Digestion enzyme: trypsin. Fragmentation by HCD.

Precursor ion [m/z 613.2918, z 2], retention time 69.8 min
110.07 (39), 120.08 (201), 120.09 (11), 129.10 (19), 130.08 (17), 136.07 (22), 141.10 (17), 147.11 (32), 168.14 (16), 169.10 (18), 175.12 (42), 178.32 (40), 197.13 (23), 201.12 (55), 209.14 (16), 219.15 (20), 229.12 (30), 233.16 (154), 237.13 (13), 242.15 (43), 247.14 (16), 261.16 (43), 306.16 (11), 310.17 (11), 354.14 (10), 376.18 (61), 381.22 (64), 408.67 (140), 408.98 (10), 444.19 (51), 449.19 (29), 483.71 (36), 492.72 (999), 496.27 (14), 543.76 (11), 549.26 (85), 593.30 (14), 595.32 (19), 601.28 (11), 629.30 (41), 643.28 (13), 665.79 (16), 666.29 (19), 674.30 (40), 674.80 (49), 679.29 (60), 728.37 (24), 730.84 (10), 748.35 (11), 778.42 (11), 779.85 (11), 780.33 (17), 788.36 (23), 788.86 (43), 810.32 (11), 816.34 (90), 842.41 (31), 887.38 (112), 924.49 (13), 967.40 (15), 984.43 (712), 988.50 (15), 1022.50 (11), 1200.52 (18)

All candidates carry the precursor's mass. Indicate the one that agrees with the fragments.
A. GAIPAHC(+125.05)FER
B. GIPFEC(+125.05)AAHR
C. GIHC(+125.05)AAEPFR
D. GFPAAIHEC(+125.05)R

A, sequence GAIPAHC(+125.05)FER. The number of matched b and y ions is 10 for A, 1 for B, 1 for C and 1 for D.

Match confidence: 0.99
Labelled peaks: 110.07 [imm H], 120.08 [imm F], 141.10 [internal-PA-CO], 169.10 [internal-PA], 175.12 [y(1)], 242.15 [b(3)], 306.16 [internal-PAH], 408.67 [y(5)(2+)], 444.19 [y(6)(2+)], 483.71 [y(7)-H2O(2+)], 492.72 [y(7)(2+)], 549.26 [y(8)(2+)], 679.29 [y(4)], 810.32 [internal-PAHC(+125.05)FE], 816.34 [y(5)], 887.38 [y(6)], 967.40 [y(7)-NH3], 984.43 [y(7)]